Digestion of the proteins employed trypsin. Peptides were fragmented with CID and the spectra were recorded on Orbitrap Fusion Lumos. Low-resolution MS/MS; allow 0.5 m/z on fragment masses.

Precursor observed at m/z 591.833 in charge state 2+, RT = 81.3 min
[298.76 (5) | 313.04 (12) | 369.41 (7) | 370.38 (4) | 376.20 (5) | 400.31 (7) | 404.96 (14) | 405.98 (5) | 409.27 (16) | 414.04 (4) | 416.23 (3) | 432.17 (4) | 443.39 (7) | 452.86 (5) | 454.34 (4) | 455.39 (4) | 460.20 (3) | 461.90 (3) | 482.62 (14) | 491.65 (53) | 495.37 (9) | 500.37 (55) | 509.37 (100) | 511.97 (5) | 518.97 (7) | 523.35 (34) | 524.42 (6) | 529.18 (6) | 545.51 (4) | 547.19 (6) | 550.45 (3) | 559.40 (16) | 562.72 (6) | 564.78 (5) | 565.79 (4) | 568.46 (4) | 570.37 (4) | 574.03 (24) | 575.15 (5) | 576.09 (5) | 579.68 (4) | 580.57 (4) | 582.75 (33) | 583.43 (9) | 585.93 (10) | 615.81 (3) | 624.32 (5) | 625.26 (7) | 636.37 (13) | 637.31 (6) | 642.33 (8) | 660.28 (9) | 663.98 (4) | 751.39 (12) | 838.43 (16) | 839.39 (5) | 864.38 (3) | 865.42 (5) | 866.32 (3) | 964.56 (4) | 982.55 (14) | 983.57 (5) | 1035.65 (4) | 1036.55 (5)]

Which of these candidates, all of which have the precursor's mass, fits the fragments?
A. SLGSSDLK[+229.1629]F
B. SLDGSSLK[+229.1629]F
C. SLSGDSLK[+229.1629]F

Answer: A (SLGSSDLK[+229.1629]F).

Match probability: 99%
Labelled peaks: {"376.20": "y4^2", "432.17": "b5", "491.65": "y7^2", "500.37": "b8-18^2", "509.37": "b8^2", "523.35": "y2", "524.42": "y2+i", "529.18": "b6-18", "547.19": "b6", "582.75": "precursor-18^2", "636.37": "y3", "637.31": "y3+i", "642.33": "b7-18", "660.28": "b7", "751.39": "y4", "838.43": "y5", "839.39": "y5+i", "964.56": "y7-18", "982.55": "y7", "983.57": "y7+i"}